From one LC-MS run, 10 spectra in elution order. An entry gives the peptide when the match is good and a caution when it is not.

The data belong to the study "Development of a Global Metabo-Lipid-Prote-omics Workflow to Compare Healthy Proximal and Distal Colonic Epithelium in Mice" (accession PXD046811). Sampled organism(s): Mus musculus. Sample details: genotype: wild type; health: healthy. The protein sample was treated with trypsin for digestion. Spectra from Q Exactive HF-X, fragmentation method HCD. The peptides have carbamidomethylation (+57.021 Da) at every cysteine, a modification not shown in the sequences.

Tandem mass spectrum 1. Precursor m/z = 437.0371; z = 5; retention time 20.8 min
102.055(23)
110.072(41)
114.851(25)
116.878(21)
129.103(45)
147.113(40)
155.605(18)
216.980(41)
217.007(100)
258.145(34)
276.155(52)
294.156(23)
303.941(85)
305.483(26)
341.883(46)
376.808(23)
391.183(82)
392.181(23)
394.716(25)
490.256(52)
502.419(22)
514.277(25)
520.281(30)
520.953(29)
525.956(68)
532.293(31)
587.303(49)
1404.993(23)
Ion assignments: y1 at 147.113 | y2 at 276.155 | y3 at 391.183 | y4 at 490.256 | y5 at 587.303 | y5(2+) at 294.156 | b2 at 258.145 | y1-H2O at 129.103 | a1 at 102.055
Possible identities:
1) EKKPQKPVKEEQSGPVDEK isolated at M+1 (prob. 0.85)
2) anything else (prob. 0.15)
Bonds covered: 6 of 18; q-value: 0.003; Residues the ladder does not order: E1-K2, K3-G14

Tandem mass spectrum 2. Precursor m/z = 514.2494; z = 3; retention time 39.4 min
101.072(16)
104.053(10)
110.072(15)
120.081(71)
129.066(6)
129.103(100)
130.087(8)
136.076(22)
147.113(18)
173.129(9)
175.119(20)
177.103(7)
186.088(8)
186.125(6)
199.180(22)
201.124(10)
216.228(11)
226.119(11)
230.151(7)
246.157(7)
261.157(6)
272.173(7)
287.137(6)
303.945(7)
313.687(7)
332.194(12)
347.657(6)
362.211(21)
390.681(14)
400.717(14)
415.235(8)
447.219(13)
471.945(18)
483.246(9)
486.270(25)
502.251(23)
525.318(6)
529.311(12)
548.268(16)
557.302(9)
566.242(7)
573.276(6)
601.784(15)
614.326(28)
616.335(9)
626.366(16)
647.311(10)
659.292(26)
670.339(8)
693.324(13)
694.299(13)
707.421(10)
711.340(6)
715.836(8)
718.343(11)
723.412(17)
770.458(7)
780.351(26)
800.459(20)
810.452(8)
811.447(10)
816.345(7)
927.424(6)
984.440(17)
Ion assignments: y1 at 147.113 | y2 at 261.157 | y3 at 332.194 | y4 at 447.219 | y5 at 548.268 | y6 at 711.340 | y7 at 780.351 | y7(2+) at 390.681 | y8 at 927.424 | y9 at 984.440 | b2 at 230.151 | b4 at 415.235 | b5 at 486.270 | b6 at 557.302 | b7 at 614.326 | y1-H2O at 129.103 | y1-NH3 at 130.087 | y6-H2O at 693.324 | y6-NH3 at 694.299 | y6-NH3(2+) at 347.657 | a6 at 529.311 | int. TGQ at 287.137 | immonium Q at 101.072 | immonium F at 120.081 | immonium Y at 136.076
Possible identities:
1) KTGQAAGFS[Dehydrated]YTDANK (prob. 0.80)
2) KTGQAAGFSYT[Dehydrated]DANK (prob. 0.05)
3) anything else (prob. 0.15)
The site of the modification is ambiguous.

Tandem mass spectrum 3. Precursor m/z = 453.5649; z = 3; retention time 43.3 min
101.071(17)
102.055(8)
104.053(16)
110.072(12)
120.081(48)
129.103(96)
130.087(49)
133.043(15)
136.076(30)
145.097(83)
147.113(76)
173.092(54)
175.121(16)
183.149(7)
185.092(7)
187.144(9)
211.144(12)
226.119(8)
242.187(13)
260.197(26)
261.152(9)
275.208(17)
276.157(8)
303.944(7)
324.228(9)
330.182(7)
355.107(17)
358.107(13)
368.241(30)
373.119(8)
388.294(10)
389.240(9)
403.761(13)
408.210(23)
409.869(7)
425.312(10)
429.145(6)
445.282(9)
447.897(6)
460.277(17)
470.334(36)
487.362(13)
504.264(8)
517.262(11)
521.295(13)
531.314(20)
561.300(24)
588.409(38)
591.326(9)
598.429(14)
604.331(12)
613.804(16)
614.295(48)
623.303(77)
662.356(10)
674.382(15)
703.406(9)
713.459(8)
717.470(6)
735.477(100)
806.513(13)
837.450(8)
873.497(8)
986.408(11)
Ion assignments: y1 at 147.113 | y2 at 260.197 | y3(2+) at 187.144 | y4 at 470.334 | y5 at 598.429 | y6 at 713.459 | y8(2+) at 517.262 | y10(2+) at 623.303 | b8 at 986.408 | y1-H2O at 129.103 | y1-NH3 at 130.087 | y2-H2O at 242.187 | y10-H2O(2+) at 614.295 | int. PLL at 324.228 | int. Q[Ammonia-loss]TC-H2O at 355.107 | int. Q[Ammonia-loss]TC at 373.119 | immonium C(cam) at 133.043
Possible identities:
1) LQ[Ammonia-loss]TCCDKPLLK (prob. 0.75)
2) anything else (prob. 0.25)

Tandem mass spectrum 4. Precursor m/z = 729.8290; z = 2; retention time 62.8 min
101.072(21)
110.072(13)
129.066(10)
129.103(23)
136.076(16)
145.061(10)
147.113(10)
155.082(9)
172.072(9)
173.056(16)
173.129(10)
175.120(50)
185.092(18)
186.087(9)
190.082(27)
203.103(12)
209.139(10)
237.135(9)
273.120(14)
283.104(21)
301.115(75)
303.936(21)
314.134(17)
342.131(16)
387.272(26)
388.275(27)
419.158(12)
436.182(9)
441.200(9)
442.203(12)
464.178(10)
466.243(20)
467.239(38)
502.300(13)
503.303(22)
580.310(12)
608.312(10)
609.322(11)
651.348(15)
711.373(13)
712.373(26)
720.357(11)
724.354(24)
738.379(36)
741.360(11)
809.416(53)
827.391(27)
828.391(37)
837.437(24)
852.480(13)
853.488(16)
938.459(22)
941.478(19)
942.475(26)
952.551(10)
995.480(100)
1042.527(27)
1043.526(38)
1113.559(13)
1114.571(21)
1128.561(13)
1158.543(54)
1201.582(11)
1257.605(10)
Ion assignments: y1 at 175.120 | y4 at 580.310 | y5 at 651.348 | y6 at 738.379 | y7 at 809.416 | y8 at 938.459 | y9 at 995.480 | y10 at 1158.543 | b2 at 173.056 | b3 at 301.115 | b4 at 464.178 | b3-H2O at 283.104 | a2 at 145.061 | a3 at 273.120 | a4 at 436.182 | immonium Q at 101.072 | immonium Y at 136.076
Possible identities:
1) N[Deamidated]GQYGEASALYER (prob. 0.98)
Bonds covered: 9 of 12; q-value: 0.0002; Residues the ladder does not order: N1-G2, L10-E12

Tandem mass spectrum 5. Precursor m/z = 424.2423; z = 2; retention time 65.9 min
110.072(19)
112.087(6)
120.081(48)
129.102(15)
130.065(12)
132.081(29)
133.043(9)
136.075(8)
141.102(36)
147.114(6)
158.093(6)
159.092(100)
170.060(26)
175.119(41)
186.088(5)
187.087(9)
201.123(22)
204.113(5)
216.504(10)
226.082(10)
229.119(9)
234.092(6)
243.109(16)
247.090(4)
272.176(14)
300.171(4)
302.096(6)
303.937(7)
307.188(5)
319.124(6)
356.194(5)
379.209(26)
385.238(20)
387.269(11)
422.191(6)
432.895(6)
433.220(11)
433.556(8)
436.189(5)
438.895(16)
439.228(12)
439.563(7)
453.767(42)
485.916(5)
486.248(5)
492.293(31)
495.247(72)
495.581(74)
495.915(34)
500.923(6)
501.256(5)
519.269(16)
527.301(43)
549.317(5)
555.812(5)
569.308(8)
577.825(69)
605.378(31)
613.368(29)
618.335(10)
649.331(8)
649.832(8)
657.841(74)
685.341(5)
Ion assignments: y1 at 175.119 | y3 at 379.209 | y4 at 492.293 | y5 at 605.378 | b2 at 243.109 | b3 at 356.194 | y1-NH3 at 158.093 | b2-NH3 at 226.082 | immonium R-NH3 at 112.087 | immonium F at 120.081
Possible identities:
1) NQLLGFR (prob. 0.90)
Bonds covered: 4 of 6; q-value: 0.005; Residues the ladder does not order: N1-Q2, G5-F6

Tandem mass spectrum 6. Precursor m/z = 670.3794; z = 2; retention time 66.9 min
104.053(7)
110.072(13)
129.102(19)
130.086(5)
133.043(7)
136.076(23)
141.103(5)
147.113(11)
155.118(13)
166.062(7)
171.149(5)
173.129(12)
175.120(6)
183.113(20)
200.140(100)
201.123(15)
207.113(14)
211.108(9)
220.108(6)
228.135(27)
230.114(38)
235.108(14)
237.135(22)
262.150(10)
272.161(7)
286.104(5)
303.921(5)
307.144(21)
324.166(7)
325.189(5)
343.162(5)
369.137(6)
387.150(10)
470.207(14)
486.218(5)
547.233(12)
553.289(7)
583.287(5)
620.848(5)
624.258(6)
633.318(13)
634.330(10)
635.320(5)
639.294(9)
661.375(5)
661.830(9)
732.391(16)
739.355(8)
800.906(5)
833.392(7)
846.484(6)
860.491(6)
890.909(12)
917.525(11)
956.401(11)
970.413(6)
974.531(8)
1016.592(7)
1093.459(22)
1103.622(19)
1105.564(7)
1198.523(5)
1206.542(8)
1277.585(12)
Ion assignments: y1 at 175.120 | y2 at 262.150 | y6 at 634.330 | y8 at 846.484 | y9 at 917.525 | y10 at 1016.592 | y11 at 1103.622 | y12(2+) at 620.848 | b2 at 237.135 | b3 at 324.166 | precursor-H2O(2+) at 661.375 | immonium H at 110.072
Possible identities:
1) VHSVAIVGAPFSR (prob. 0.99)
Bonds covered: 8 of 12; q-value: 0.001; Termini: one end was not made by the enzyme; Residues the ladder does not order: I6-V7, G8-F11

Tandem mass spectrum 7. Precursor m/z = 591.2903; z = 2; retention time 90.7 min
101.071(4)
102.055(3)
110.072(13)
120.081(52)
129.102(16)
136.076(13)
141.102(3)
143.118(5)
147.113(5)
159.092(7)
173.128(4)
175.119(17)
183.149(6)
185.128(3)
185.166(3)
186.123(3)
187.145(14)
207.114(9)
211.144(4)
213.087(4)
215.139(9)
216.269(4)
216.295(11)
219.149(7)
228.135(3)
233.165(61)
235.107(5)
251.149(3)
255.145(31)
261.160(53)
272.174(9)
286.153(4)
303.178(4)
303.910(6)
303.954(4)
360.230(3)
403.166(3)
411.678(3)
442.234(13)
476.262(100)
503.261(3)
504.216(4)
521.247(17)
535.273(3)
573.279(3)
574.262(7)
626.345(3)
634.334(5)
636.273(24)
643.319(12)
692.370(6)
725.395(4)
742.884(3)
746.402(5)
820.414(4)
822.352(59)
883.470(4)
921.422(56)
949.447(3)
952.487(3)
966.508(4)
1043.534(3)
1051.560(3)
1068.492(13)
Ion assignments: y1 at 175.119 | y2 at 303.178 | y3 at 521.247 | y4 at 636.273 | y5 at 822.352 | y5(2+) at 411.678 | y6 at 921.422 | y7 at 1068.492 | b2 at 261.160 | b3 at 360.230 | y2-NH3 at 286.153 | y3-NH3 at 504.216 | y5-NH3(2+) at 403.166 | b5-H2O at 643.319 | a2 at 233.165 | immonium Q at 101.071 | immonium F at 120.081 | immonium W at 159.092
Possible identities:
1) IFVWDW[Dioxidation]QR (prob. 0.90)
Bonds covered: 7 of 7; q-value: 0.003; Residues the ladder does not order: none

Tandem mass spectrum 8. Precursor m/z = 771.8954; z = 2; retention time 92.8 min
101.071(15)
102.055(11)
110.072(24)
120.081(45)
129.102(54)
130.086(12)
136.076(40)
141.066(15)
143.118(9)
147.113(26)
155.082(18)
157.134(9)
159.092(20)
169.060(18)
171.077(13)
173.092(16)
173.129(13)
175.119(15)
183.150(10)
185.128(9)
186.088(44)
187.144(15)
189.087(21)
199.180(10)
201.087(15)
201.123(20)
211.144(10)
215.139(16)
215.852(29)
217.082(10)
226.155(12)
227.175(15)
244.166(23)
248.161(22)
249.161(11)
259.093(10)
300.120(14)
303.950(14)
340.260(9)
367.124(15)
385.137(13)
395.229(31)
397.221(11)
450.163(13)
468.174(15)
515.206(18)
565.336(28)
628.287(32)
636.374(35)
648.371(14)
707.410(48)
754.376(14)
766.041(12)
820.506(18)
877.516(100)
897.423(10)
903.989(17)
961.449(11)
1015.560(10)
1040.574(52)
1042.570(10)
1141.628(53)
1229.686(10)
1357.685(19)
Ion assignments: y1 at 147.113 | y2 at 248.161 | y3 at 395.229 | y5 at 565.336 | y6 at 636.374 | y7 at 707.410 | y9 at 877.516 | y10 at 1040.574 | y11 at 1141.628 | b2 at 186.088 | y1-H2O at 129.102 | y1-NH3 at 130.086 | b2-NH3 at 169.060 | b4-NH3 at 385.137 | int. LA-CO at 157.134 | int. LA at 185.128 | int. N[Deamidated]T-CO at 189.087 | int. N[Deamidated]T at 217.082 | immonium F at 120.081 | immonium Y at 136.076
Possible identities:
1) ANN[Deamidated]TTYGLAAGLFTK (prob. 0.95)
Bonds covered: 10 of 14; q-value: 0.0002; Residues the ladder does not order: A1-N2, N3-T4, G7-L8, G11-L12

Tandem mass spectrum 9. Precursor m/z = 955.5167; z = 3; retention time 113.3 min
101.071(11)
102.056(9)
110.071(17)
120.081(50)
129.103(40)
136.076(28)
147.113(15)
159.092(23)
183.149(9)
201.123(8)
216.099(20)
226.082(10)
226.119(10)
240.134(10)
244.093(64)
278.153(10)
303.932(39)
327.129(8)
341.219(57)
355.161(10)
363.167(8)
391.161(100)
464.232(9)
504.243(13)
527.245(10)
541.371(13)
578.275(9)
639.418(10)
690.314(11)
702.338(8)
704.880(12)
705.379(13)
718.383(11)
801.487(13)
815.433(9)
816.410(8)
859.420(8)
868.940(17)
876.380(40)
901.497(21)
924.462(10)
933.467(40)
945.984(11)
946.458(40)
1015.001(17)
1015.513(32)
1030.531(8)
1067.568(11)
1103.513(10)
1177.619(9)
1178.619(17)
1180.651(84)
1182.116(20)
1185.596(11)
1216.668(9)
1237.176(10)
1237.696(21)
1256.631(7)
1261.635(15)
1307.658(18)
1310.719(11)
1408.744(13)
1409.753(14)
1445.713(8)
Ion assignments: y1 at 147.113 | y5 at 541.371 | y7 at 801.487 | y21(2+) at 1180.651 | y22(2+) at 1237.176 | y23(2+) at 1310.719 | b2 at 244.093 | b3 at 391.161 | b4 at 504.243 | b16(2+) at 945.984 | y1-H2O at 129.103 | b2-H2O at 226.082 | a2 at 216.099 | a3 at 363.167 | immonium E at 102.056 | immonium F at 120.081 | immonium Y at 136.076
Possible identities:
1) NEFIPTNFEILSLEKDATPYPALIK isolated at M+1 (prob. 0.90)
Bonds covered: 7 of 24; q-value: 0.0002; Residues the ladder does not order: N1-E2, P5-D16, A17-T18, P19-Y20, P21-I24

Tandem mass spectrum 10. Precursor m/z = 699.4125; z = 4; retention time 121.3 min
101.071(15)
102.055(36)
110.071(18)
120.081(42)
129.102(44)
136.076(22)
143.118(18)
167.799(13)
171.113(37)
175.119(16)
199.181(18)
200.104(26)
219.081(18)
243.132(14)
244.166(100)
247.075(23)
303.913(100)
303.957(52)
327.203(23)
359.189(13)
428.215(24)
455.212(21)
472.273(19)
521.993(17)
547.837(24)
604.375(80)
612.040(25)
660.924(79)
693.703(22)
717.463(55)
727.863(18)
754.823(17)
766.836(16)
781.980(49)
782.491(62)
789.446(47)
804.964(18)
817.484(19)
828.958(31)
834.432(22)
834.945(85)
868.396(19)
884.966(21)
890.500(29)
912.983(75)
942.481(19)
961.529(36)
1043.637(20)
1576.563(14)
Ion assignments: y2 at 244.166 | y3 at 359.189 | y4 at 472.273 | y7 at 789.446 | y8 at 890.500 | y9 at 961.529 | b11(2+) at 547.837 | b12(2+) at 604.375 | b13(2+) at 660.924 | b14(2+) at 717.463 | b15(2+) at 781.980 | b16(2+) at 817.484 | y1-H2O at 129.102 | immonium Q at 101.071 | immonium E at 102.055 | immonium F at 120.081
Possible identities:
1) SKGLLRPGTALILLEAQAATGFIIDPK isolated at M+1 (prob. 0.90)
Bonds covered: 12 of 26; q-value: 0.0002; Residues the ladder does not order: S1-L11, Q17-A18, G21-I23, P26-K27